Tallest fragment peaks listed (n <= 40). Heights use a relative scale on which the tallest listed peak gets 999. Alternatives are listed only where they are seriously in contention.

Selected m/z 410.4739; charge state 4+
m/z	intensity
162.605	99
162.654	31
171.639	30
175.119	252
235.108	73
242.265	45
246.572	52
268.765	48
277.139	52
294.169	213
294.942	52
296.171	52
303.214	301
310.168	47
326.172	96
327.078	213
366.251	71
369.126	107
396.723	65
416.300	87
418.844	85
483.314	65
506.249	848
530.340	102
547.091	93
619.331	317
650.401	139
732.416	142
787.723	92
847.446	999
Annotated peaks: [(175.119, "y1"), (303.214, "y2"), (416.300, "y3"), (530.340, "y4"), (396.723, "y6^2+"), (294.169, "b2"), (506.249, "b4"), (619.331, "b5"), (310.168, "b5^2+"), (732.416, "b6"), (847.446, "b7"), (277.139, "b2-NH3"), (326.172, "int. PDL")]
Suggested sequence: HRPDLIDFDNLKR
Certainty: confident
Modifications: none; Calculated mass: 1637.8638 Da; Precursor mass error: +1.6 ppm; Backbone bonds with an ion: 9 of 12; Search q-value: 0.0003; Source protein: Spectrin beta chain (LOC113049591, A0A6P6K9R4); Residues: 218-230; Order not shown by the fragments: H1-R2, P3-D4, F8-D9

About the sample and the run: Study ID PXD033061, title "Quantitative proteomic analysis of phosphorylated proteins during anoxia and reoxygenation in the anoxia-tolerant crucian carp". The origin of the sample is Carassius carassius. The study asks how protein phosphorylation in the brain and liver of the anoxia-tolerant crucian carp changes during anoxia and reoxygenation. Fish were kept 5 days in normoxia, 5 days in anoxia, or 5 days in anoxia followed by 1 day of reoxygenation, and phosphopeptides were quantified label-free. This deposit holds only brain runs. Experimental condition: material: brain; extract: phosphopeptides (TiO2 enrichment). Digest: trypsin. Instrument: Q Exactive.